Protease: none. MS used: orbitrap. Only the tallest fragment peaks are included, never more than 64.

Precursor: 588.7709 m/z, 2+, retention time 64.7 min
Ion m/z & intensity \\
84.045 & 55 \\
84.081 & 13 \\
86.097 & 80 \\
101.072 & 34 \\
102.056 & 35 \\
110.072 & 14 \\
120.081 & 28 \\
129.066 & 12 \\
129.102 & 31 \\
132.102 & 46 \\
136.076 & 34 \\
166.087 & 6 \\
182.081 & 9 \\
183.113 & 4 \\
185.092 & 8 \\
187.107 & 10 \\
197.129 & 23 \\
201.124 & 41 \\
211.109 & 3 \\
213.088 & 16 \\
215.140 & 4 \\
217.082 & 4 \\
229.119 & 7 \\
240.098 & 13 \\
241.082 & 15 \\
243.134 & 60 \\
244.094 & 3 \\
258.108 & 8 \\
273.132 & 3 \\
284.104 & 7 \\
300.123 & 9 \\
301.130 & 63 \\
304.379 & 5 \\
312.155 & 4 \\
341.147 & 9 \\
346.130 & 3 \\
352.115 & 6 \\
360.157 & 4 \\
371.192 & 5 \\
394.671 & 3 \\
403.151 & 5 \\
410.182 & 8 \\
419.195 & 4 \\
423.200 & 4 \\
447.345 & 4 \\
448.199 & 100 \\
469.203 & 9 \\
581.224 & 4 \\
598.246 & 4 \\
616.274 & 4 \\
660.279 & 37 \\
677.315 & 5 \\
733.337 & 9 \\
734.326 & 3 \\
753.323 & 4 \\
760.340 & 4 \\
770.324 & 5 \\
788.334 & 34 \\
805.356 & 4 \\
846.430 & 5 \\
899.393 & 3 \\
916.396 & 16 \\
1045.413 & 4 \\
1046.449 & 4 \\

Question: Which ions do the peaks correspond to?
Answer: {"84.045": "immonium E-18", "86.097": "immonium L/I", "101.072": "immonium Q", "102.056": "immonium E", "110.072": "immonium H", "120.081": "immonium F", "132.102": "y1", "136.076": "immonium Y", "185.092": "PD-28 internal", "213.088": "PD internal", "240.098": "QE-18 internal", "243.134": "y2-18", "244.094": "DQ internal", "258.108": "QE internal", "273.132": "b4^2+", "301.130": "b2", "341.147": "PDQ internal", "360.157": "FPD internal", "371.192": "y3-18", "394.671": "b6^2+", "448.199": "b3", "469.203": "PDQQ internal", "598.246": "PDQQE internal", "660.279": "b5", "760.340": "a6", "770.324": "b6-18", "788.334": "b6", "916.396": "b7"}

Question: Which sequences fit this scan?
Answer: YHFPDQQEL [high]

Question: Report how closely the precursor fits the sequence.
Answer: The mass error is +2.1 ppm, as the calculated m/z is 588.7696.

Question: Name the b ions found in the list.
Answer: b2, b3, b4, b5, b6 and b7.

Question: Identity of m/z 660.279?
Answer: At m/z 660.279 the ion is b5, which denotes the first 5 residues (YHFPD), charge 1+.